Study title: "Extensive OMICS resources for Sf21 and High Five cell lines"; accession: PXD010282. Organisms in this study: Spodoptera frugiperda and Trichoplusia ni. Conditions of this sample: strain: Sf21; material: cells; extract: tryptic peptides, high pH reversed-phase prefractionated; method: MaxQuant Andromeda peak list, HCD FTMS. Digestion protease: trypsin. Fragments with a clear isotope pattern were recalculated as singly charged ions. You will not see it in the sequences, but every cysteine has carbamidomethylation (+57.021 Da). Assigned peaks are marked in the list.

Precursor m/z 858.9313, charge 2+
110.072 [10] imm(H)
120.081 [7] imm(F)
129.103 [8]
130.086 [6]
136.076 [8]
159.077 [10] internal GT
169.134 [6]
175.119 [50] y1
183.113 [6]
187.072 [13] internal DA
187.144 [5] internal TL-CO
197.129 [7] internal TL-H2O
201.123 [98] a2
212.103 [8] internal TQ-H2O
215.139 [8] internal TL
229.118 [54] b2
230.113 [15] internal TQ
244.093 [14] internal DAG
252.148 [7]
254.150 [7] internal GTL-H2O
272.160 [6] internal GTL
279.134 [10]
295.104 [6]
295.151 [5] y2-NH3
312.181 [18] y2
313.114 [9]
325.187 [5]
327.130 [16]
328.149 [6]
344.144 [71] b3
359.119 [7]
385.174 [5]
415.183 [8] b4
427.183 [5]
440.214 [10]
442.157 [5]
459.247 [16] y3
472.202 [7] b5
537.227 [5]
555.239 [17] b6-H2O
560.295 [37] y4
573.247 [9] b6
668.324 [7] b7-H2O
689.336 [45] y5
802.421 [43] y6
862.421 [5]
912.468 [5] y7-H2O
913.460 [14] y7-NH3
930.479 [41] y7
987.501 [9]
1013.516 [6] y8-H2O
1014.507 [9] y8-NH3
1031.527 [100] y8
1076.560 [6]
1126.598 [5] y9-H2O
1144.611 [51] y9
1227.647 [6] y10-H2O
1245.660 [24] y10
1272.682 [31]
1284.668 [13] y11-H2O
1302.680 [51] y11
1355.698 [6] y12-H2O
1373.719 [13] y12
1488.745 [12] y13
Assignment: DLDAGTLTQIETFHR (0.99)
Modified residues: none; Precursor mass error: +0.1 ppm; Matched intensity: 84%; Cleavages seen: 13 of 14; Neutral mass: 1715.848 Da; Stretches of unproven order: D1-L2